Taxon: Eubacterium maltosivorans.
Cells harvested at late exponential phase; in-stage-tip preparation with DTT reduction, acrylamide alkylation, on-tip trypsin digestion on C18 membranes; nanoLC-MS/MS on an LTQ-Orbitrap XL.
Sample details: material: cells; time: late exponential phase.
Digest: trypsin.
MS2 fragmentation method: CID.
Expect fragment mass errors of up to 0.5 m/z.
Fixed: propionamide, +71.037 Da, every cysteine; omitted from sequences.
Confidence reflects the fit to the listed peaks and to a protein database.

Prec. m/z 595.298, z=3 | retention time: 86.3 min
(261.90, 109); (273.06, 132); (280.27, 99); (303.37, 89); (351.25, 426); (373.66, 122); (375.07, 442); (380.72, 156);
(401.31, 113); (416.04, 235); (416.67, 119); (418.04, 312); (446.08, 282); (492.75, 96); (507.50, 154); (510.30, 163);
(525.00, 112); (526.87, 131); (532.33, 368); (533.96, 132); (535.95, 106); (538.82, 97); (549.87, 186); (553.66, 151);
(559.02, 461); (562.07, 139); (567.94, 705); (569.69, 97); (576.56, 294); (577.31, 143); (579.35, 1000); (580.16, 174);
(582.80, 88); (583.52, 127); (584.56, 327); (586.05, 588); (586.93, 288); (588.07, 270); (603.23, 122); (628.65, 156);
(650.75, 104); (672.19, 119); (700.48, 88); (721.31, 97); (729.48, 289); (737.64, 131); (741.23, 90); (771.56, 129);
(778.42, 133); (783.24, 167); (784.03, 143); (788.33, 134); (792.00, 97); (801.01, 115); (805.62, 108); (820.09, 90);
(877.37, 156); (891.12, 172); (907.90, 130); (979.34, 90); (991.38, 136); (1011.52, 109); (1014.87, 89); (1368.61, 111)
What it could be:
1. VSEM[Oxidation]LSTLEGAAYIQR (confidence 0.99)
Modifications: oxidation on M4
Formula: C76H126N20O27S
Calculated monoisotopic mass: 1782.8822 Da
Intensity explained: 29%
Bonds covered: 8 of 15
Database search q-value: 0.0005
From protein: 2-oxoglutarate oxidoreductase (CPZ25_019425, A0A4V1GMI4)
Protein positions: 160-175
Taxon: Eubacterium maltosivorans
Residues the ladder does not order: V1-L8
Matched peaks:
ion	m/z
y4	579.35
b11^2	567.94
b11-H2O^2	559.02
b10^2	532.33
y4 isotope	580.16
b8	877.37
y7	778.42
b12^2	603.23
b13	1368.61
b15^2	805.62
y6	721.31
b14^2	741.23